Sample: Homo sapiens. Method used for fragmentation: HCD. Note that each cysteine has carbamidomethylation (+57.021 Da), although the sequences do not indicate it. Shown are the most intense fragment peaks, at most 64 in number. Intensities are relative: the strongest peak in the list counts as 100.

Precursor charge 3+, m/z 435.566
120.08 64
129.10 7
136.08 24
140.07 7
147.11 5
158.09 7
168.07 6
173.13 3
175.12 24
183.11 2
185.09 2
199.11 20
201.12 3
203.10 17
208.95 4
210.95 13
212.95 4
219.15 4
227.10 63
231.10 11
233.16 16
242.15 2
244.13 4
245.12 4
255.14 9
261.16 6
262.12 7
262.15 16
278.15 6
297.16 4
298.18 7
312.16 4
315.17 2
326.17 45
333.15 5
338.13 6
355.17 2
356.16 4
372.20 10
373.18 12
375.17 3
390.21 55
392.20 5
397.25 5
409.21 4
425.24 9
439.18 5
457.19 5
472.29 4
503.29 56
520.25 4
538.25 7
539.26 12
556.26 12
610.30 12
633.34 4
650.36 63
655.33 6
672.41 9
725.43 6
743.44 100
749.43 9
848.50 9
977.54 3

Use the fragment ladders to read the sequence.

Neutral precursor mass: 1303.676 Da, from m/z 435.566 at charge 3+.

From the C-terminus, the y series, with water plus one proton (19.018) as its origin:
y1 175.12: +156.10 = R
y2 262.15: +87.03 = S
y3 390.21: +128.06 = Q
y4 503.29: +113.08 = L/I
y5 650.36: +147.07 = F
y6 749.43: +99.07 = V
y7 848.50: +99.07 = V
y8 977.54: +129.04 = E
Subtract the last y ion from the whole peptide (MH+): 327.14 = residues left unassigned

Reading from the N-terminal end, the b series starts at a proton (1.007):
b2 231.10: +230.09 = a gap (could be E + T, or M + V, in either order)
b4 457.19: +226.09 = a gap (could be E + P, in either order)
b5 556.26: +99.07 = V
b6 655.33: +99.07 = V

Given the precursor mass, the b ion at 231.10 and the y ion at 977.54 break bonds that are 97.05 apart: P

That gives [230.09]PEVVFLQSR; these steps do not settle the rest. L is written for L/I.

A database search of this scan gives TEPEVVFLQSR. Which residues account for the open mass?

230.09 = TE (calculated 230.090)
The whole peptide comes to 1303.677 Da, against 1303.676 measured.

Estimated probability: 99%
Assigned peaks:
- imm(F), 120.08
- y1-NH3, 158.09
- y1, 175.12
- internal EP-CO, 199.11
- a2, 203.10
- internal EP, 227.10
- b2, 231.10
- internal FL-CO, 233.16
- internal LQ, 242.15
- y2-NH3, 245.12
- internal FL, 261.16
- y2, 262.15
- internal PEV, 326.17
- y3-H2O, 372.20
- y3-NH3, 373.18
- y3, 390.21
- internal PEVV, 425.24
- b4-H2O, 439.18
- b4, 457.19
- y4, 503.29
- b5-H2O, 538.25
- b5, 556.26
- y5-NH3, 633.34
- y5, 650.36
- b6, 655.33
- y6, 749.43
- y7, 848.50
- y8, 977.54